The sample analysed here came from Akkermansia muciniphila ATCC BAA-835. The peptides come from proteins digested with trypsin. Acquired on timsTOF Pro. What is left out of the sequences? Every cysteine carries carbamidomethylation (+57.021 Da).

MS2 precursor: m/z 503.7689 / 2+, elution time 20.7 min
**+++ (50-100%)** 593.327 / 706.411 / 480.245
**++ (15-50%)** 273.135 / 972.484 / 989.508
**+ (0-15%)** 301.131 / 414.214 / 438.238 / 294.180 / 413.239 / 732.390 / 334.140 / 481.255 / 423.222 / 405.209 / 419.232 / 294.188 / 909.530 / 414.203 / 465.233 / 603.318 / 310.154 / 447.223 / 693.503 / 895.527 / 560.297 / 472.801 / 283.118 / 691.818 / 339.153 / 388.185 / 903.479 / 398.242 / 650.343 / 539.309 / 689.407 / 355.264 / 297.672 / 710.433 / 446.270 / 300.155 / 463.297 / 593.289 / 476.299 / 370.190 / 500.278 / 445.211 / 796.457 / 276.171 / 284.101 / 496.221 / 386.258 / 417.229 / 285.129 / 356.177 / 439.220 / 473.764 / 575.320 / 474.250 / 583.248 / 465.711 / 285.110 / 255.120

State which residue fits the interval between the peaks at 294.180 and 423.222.
The gap equals 129.042 and corresponds to glutamate (E), which has a residue mass of 129.043.

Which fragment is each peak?
273.135,a(2)
276.171,y(2)-18
283.118,b(2)-18
284.101,b(2)-17
294.180,y(2)
300.155,int IGE
301.131,b(2)
334.140,int GEF
405.209,y(3)-18
413.239,int IIGE
414.214,b(3)
423.222,y(3)
438.238,y(7)-17^2+
447.223,int IGEF
480.245,y(4)
575.320,y(5)-18
593.327,y(5)
706.411,y(6)

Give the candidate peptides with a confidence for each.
{"NWIIGEFK": 0.99}

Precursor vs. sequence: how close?
By calculation the m/z is 503.7715, which means an error of -5.1 ppm.